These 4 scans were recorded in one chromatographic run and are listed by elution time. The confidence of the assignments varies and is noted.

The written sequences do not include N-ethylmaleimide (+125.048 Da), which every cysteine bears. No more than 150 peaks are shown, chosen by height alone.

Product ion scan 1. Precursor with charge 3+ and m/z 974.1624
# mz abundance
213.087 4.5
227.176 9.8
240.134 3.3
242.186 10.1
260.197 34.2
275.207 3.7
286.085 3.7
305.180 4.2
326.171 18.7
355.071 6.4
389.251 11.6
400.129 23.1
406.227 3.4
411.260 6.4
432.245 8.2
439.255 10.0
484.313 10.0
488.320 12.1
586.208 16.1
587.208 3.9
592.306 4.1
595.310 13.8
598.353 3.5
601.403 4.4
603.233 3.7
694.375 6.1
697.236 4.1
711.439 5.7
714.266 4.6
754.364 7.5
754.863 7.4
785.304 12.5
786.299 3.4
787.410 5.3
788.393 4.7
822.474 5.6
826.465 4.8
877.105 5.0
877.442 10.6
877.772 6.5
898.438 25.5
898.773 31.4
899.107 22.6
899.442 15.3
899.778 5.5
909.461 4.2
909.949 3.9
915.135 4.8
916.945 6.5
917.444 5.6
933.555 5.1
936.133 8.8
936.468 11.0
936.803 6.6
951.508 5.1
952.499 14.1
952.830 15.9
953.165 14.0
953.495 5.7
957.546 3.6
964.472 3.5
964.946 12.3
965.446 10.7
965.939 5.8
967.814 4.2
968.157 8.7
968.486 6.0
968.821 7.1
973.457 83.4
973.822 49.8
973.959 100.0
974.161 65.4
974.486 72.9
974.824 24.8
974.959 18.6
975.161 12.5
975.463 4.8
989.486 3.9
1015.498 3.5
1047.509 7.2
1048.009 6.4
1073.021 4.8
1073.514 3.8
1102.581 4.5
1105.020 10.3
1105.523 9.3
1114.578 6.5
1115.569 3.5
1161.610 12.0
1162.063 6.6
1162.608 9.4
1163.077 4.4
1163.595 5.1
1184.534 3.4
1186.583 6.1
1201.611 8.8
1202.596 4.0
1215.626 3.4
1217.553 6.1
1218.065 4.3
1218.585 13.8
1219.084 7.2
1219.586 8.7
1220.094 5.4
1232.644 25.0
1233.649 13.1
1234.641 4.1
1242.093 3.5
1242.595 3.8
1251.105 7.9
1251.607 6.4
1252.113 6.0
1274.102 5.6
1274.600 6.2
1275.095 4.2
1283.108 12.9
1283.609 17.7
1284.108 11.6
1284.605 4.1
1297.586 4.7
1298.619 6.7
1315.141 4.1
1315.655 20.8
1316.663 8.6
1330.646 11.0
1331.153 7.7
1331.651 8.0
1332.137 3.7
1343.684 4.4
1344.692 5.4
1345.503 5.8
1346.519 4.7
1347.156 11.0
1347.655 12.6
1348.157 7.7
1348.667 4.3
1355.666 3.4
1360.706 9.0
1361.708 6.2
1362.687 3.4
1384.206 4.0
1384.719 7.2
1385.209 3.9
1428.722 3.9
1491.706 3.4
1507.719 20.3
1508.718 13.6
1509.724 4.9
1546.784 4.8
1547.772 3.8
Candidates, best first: {"ILKENLDFELEM(ox)LNSYEKVYGDIK picked at isotope +1": "confident"}
Elemental formula: C132H207N29O43S | Explained intensity: 47% | Measured neutral mass: 2919.465 Da (M+1 peak)
Marked peaks: 974.16: p 3+ isotope, 973.82: p 3+, 260.20: y2, 898.77: y22 3+ isotope, 898.44: y22 3+, 899.11: y22 3+ 2nd isotope, 1315.66: y11, 1283.61: y21 2+ isotope, 952.83: p-CH4SO 3+ isotope, 899.44: y22 3+ 3rd isotope, 952.50: p-CH4SO 3+, 953.17: p-CH4SO 3+ 2nd isotope, 595.31: y5, 1218.59: y20 2+, 1283.11: y21 2+, 1347.66: y22 2+ isotope, 1284.11: y21 2+ 2nd isotope, 936.47: y23 3+ isotope, 1347.16: y22 2+, 1330.65: b22 2+, 1105.02: y18 2+, 242.19: y2-H2O, 484.31: b4, 227.18: b2, 1105.52: y18 2+ isotope, 1201.61: y10, 936.13: y23 3+, 1219.59: y20 2+ 2nd isotope, 968.16: p-NH3 3+, 1316.66: y11 isotope, 432.25: y4, 1331.65: b22 2+ 2nd isotope, 1251.11: y21-CH4SO 2+, 1348.16: y22 2+ 2nd isotope, 1331.15: b22 2+ isotope, 1047.51: y17 2+, 1219.08: y20 2+ isotope, 968.82: p-NH3 3+ 2nd isotope, 1298.62: y11-NH3, 936.80: y23 3+ 2nd isotope, 1114.58: y9, 1048.01: y17 2+ isotope, 1251.61: y21-CH4SO 2+ isotope, 1274.60: y21-H2O 2+ isotope, 694.38: y6, 1186.58: y20-CH4SO 2+, 968.49: p-NH3 3+ isotope, 1252.11: y21-CH4SO 2+ 2nd isotope, 953.50: p-CH4SO 3+ 3rd isotope, 711.44: b6, 822.47: y7, 1274.10: y21-H2O 2+, 1344.69: b11, 1220.09: y20 2+ 3rd isotope, 951.51: y8, 1073.02: y18-CH4SO 2+, 826.47: b7, 788.39: y13 2+, 1102.58: b9, 1348.67: y22 2+ 3rd isotope, 909.46: y15 2+, 1275.10: y21-H2O 2+ 2nd isotope, 1284.61: y21 2+ 3rd isotope, 592.31: y10-H2O 2+, 1073.51: y18-CH4SO 2+ isotope, 598.35: b5

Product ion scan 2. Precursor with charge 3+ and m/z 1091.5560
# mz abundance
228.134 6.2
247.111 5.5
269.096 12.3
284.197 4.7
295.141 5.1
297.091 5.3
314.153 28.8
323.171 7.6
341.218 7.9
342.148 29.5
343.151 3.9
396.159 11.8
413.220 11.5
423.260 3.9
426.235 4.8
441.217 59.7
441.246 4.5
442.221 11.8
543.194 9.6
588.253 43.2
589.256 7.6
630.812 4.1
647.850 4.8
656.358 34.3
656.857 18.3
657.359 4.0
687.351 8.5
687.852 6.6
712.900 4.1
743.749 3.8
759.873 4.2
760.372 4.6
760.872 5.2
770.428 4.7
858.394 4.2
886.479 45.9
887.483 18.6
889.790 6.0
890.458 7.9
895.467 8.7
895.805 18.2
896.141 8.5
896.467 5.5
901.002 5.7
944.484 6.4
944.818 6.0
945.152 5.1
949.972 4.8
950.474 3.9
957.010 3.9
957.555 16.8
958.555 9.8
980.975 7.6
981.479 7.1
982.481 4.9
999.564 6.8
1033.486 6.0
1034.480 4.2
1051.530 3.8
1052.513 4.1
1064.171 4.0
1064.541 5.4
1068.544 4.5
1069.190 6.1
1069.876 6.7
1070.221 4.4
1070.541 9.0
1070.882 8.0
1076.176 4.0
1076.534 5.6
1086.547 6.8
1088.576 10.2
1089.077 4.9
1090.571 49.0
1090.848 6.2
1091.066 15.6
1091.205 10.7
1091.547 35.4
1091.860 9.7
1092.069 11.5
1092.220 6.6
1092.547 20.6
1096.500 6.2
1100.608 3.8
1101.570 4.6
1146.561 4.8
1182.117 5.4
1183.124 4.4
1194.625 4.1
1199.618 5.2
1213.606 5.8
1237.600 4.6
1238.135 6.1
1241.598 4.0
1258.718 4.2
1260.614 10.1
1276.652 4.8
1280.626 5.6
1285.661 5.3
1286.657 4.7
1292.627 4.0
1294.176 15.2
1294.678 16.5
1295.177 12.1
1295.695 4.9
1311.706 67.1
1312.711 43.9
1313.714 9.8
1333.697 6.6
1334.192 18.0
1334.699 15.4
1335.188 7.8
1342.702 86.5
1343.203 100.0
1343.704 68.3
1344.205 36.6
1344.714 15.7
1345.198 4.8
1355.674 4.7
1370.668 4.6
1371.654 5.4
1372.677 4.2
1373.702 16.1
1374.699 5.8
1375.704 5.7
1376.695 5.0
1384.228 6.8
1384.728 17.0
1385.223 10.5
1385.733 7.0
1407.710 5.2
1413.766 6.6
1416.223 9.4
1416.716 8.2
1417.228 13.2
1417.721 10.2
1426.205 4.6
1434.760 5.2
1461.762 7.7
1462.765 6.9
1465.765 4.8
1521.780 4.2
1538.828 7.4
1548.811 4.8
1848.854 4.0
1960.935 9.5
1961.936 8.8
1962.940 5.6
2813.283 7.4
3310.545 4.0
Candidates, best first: {"CIVM(ox)PPQWGTHQTINLPNTLPTHQYLK picked at isotope +1": "confident"}
Elemental formula: C148H227N39O41S2 | Explained intensity: 61% | Measured neutral mass: 3271.646 Da (M+1 peak)
Marked peaks: 1343.20: y23 2+ isotope, 1342.70: y23 2+, 1343.70: y23 2+ 2nd isotope, 1311.71: y11, 441.22: b3, 886.48: y7, 1312.71: y11 isotope, 588.25: b4, 1344.21: y23 2+ 3rd isotope, 656.36: y11 2+, 342.15: b2, 314.15: a2, 887.48: y7 isotope, 656.86: y11 2+ isotope, 1334.19: y23-NH3 2+, 1384.73: y24-CH4SO 2+ isotope, 1294.68: y22 2+ isotope, 1334.70: y23-NH3 2+ isotope, 1294.18: y22 2+, 1417.23: y24 2+ 2nd isotope, 1295.18: y22 2+ 2nd isotope, 442.22: b3 isotope, 413.22: a3, 1385.22: y24-CH4SO 2+ 2nd isotope, 1088.58: y19 2+, 1417.72: y24 2+ 3rd isotope, 1313.71: y11 2nd isotope, 1960.94: b16, 1416.22: y24 2+, 1961.94: b16 isotope, 1416.72: y24 2+ isotope, 341.22: internal INL, 323.17: internal PPQ, 980.98: b16 2+, 589.26: b4 isotope, 1538.83: y13, 981.48: b16 2+ isotope, 1385.73: y24-CH4SO 2+ 3rd isotope, 999.56: y8, 1384.23: y24-CH4SO 2+, 1333.70: y23-H2O 2+, 944.48: y24 3+, 1096.50: b8, 228.13: internal IN, 944.82: y24 3+ isotope, 1962.94: b16 2nd isotope, 247.11: internal VM(ox), 1285.66: y22-NH3 2+, 1407.71: y24-NH3 2+, 945.15: y24 3+ 2nd isotope, 1089.08: y19 2+ isotope, 1465.77: y25 2+, 426.24: internal LPNT, 647.85: y11-NH3 2+, 712.90: y12 2+, 657.36: y11 2+ 2nd isotope, 343.15: b2 isotope, 423.26: y3, 1100.61: y9

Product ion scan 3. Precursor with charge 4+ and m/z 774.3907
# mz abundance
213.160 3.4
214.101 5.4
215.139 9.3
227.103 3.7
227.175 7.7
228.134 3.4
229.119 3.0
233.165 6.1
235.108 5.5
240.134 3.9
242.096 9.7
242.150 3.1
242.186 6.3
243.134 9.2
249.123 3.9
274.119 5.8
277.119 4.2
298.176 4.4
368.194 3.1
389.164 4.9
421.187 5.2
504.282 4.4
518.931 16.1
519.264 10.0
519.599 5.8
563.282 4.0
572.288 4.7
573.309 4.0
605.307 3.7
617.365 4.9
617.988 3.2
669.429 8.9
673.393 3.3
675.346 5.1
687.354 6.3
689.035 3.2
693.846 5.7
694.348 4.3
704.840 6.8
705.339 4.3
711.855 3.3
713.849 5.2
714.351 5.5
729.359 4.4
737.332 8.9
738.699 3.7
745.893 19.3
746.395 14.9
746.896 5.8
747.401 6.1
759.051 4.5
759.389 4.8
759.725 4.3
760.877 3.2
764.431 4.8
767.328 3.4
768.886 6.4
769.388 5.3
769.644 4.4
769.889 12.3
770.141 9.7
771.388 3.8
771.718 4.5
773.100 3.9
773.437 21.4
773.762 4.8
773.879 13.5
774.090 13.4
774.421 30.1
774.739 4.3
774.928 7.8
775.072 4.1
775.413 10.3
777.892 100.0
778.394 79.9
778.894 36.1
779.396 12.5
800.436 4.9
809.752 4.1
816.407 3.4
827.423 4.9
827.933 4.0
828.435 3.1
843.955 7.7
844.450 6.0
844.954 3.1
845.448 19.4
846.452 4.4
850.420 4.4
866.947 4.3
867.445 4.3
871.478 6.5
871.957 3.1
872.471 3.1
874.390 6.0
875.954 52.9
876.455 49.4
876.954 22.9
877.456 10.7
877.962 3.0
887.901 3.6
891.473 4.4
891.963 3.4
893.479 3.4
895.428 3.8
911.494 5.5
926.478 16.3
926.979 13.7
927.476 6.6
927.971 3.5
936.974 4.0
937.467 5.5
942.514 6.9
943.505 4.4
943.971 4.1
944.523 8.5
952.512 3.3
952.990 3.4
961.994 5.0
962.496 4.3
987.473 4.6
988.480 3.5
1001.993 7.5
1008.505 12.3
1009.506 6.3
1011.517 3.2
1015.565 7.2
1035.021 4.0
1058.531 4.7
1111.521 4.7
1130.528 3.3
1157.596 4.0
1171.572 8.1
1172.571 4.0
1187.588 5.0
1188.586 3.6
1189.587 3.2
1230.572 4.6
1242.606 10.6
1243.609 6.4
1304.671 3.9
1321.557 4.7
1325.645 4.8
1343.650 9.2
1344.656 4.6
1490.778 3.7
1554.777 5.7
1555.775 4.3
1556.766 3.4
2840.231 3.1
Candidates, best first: {"LKFDIFEDYATPVPAAQSLLHSM(ox)CKK picked at isotope +1": "confident"}
Elemental formula: C141H217N33O41S2 | Explained intensity: 64% | Measured neutral mass: 3093.534 Da (M+1 peak)
Marked peaks: 777.89: y13 2+, 778.39: y13 2+ isotope, 875.95: y15 2+, 876.46: y15 2+ isotope, 778.89: y13 2+ 2nd isotope, 876.95: y15 2+ 2nd isotope, 745.89: y13-CH4SO 2+, 926.48: y16 2+, 518.93: y13 3+, 746.40: y13-CH4SO 2+ isotope, 926.98: y16 2+ isotope, 779.40: y13 2+ 3rd isotope, 769.89: p-NH3 4+, 1008.51: b8, 877.46: y15 2+ 3rd isotope, 1242.61: b10, 519.26: y13 3+ isotope, 770.14: p-NH3 4+ isotope, 1343.65: b11, 737.33: y5, 1171.57: b9, 227.18: internal LL, 843.96: y15-CH4SO 2+, 927.48: y16 2+ 2nd isotope, 768.89: y13-H2O 2+, 1243.61: b10 isotope, 1009.51: b8 isotope, 242.19: b2, 747.40: y13-CH4SO 2+ 3rd isotope, 844.45: y15-CH4SO 2+ isotope, 874.39: y6, 746.90: y13-CH4SO 2+ 2nd isotope, 519.60: y13 3+ 2nd isotope, 1554.78: y13, 693.85: y11 2+, 235.11: internal YA, 769.39: y13-H2O 2+ isotope, 713.85: y24 4+, 961.99: y17 2+, 1187.59: y9, 827.42: y14 2+, 617.37: b5, 1325.65: b11-H2O, 764.43: b6, 987.47: y7, 1230.57: y21-NH3 2+, 1344.66: b11 isotope, 298.18: internal TPV, 504.28: b4, 729.36: y12 2+, 769.64: p-H2O 4+, 1555.78: y13 isotope, 867.45: y15-H2O 2+ isotope, 962.50: y17 2+ isotope, 694.35: y11 2+ isotope, 866.95: y15-H2O 2+, 277.12: internal FE, 1172.57: b9 isotope, 1035.02: y18-NH3 2+, 240.13: internal PAA, 249.12: internal FE-CO, 1490.78: y13-CH4SO, 1188.59: y9 isotope, 927.97: y16 2+ 3rd isotope, 988.48: y7 isotope, 1556.77: y13 2nd isotope, 952.99: y17-H2O 2+, 893.48: b7, 711.86: b12-H2O 2+, 617.99: y16 3+, 1189.59: y9 2nd isotope, 368.19: internal PAAQ, 844.95: y15-CH4SO 2+ 2nd isotope, 229.12: internal DI

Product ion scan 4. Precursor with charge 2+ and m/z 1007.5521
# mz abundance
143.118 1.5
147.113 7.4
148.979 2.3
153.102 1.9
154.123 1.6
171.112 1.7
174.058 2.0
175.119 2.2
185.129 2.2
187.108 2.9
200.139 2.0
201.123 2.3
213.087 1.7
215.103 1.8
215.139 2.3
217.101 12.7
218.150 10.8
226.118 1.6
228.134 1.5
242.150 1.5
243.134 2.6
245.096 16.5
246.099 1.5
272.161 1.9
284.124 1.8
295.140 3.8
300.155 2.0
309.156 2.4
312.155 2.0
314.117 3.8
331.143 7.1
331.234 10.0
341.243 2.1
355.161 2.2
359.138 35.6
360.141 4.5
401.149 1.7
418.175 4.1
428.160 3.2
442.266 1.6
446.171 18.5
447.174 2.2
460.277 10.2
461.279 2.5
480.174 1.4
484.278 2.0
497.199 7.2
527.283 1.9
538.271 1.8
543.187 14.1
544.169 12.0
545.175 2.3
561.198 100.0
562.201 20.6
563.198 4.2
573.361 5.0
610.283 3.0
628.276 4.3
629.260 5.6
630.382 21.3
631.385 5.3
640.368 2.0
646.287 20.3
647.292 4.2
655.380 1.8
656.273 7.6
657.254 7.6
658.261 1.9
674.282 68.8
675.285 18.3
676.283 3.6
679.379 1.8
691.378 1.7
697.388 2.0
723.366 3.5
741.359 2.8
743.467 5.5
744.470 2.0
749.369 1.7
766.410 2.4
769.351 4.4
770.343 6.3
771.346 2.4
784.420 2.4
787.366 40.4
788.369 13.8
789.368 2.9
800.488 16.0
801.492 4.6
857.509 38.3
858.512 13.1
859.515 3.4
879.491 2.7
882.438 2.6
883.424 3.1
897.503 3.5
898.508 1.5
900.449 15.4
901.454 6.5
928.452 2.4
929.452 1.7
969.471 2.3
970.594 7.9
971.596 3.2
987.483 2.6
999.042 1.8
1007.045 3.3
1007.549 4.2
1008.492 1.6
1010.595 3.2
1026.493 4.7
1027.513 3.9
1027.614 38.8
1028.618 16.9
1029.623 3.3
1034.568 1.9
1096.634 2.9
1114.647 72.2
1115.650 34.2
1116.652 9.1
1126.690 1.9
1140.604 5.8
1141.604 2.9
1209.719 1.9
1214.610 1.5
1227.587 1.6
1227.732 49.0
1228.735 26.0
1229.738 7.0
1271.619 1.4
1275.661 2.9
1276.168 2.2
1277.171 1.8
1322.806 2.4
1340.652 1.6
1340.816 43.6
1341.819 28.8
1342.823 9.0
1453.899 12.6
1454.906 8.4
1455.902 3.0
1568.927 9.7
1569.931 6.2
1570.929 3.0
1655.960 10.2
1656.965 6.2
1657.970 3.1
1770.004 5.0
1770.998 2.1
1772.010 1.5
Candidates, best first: {"(ac)-MANSDILLSGLGGLGLEIAK": "possible"}
Measured neutral mass: 2013.090 Da
Marked peaks: 561.20: b5, 1114.65: y12, 674.28: b6, 1227.73: y13, 1340.82: y14, 787.37: b7, 1027.61: y11, 857.51: y9, 359.14: b3, 1115.65: y12 isotope, 1341.82: y14 isotope, 1228.74: y13 isotope, 630.38: y6, 562.20: b5 isotope, 646.29: a6, 446.17: b4, 675.29: b6 isotope, 1028.62: y11 isotope, 245.10: b2, 800.49: y8, 900.45: b8, 543.19: b5-H2O, 788.37: b7 isotope, 858.51: y9 isotope, 217.10: a2, 1453.90: y15, 544.17: b5-NH3, 218.15: y2, 1655.96: y17, 460.28: y4, 331.23: y3, 1568.93: y16, 1116.65: y12 2nd isotope, 1342.82: y14 2nd isotope, 1454.91: y15 isotope, 970.59: y10, 657.25: b6-NH3, 656.27: b6-H2O, 147.11: y1, 331.14: a3, 1229.74: y13 2nd isotope, 901.45: b8 isotope, 770.34: b7-NH3, 1569.93: y16 isotope, 1656.97: y17 isotope, 743.47: y7, 631.39: y6 isotope, 1770.00: y18, 573.36: y5, 1026.49: b10-H2O, 801.49: y8 isotope, 360.14: b3 isotope, 769.35: b7-H2O, 647.29: a6 isotope, 1007.55: p 2+, 418.18: a4, 676.28: b6 2nd isotope, 859.52: y9 2nd isotope, 1029.62: y11 2nd isotope, 428.16: b4-H2O, 971.60: y10 isotope, 1010.60: y11-NH3, 1657.97: y17 2nd isotope, 883.42: b8-NH3, 1455.90: y15 2nd isotope, 1570.93: y16 2nd isotope, 1096.63: y12-H2O, 789.37: b7 2nd isotope, 987.48: b9, 882.44: b8-H2O, 243.13: internal LE, 461.28: y4 isotope, 1322.81: y14-H2O, 771.35: b7-NH3 isotope, 215.14: internal LE-CO, 201.12: y2-NH3, 969.47: b9-H2O, 545.18: b5-NH3 isotope, 185.13: internal IA, 447.17: b4 isotope, 1771.00: y18 isotope, 174.06: b1, 200.14: y2-H2O, 744.47: y7 isotope, 300.16: internal GLE, 658.26: b6-NH3 isotope, 1209.72: y13-H2O, 171.11: internal GL, 442.27: y4-H2O, 1214.61: b12, 143.12: internal GL-CO, 228.13: internal GLG, 246.10: b2 isotope, 1772.01: y18 2nd isotope

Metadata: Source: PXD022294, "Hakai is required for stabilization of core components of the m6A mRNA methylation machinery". Taxonomy: Drosophila melanogaster. The sample: strain: S2R+; material: cells; genotype: control knockdown (lacZ dsRNA). The proteins underwent trypsin digestion. Spectra were acquired by HCD fragmentation; the instrument was Q Exactive Plus.